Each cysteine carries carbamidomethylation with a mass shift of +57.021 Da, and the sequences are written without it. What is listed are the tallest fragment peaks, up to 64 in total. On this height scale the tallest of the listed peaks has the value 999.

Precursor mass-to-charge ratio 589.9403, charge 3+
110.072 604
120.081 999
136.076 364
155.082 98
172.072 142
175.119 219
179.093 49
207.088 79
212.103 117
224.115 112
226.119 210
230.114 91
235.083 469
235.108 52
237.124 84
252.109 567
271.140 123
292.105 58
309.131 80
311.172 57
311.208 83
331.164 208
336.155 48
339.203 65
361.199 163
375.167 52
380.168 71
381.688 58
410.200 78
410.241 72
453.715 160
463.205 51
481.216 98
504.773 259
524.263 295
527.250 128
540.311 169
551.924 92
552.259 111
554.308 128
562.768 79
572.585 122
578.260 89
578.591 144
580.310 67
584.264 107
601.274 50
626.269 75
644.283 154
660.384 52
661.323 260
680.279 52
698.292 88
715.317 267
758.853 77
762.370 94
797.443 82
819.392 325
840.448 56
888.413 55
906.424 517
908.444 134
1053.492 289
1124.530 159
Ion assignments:
y1 +R: 175.12
y2 +W: 361.20
y3 +Y: 524.26
y4 +H: 661.32
y4++: 331.16
y5 +T: 762.37
y5++: 381.69
y6 +G: 819.39
y6++: 410.20
y7 +S: 906.42
y7++: 453.72
y8 +F: 1053.49
y8++: 527.25
y9 +A: 1124.53
y9++: 562.77
y13++: 758.85
y14+++ +H: 551.92
b2 +NH: 252.11
b3 +G: 309.13
b4 +A: 380.17
b5 +T: 481.22
b6 +Y: 644.28
b7 +A: 715.32
y7-H2O: 888.41
b2-NH3: 235.08
b3-NH3: 292.11
b5-H2O: 463.21
b6-H2O: 626.27
b7-NH3: 698.29
a2: 224.12
p-NH3+++: 584.26
int(GAT-H2O): 212.10
int(GAT): 230.11
int(YA): 235.11
int(ATY): 336.16
immonium H: 110.07
immonium F: 120.08
immonium Y: 136.08
y14+++ iso1: 552.26
Proposed peptide: NHGATYAFSGTHYWR
Certainty: 99%
Mods: none | Calculated monoisotopic mass: 1766.7914 Da | Mass error: +4.4 ppm | Measured neutral mass: 1766.799 Da | Order not shown by the fragments: none

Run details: Derived from Homo sapiens. Recorded for this sample: material: blood plasma. The experiment used HCD for fragmentation.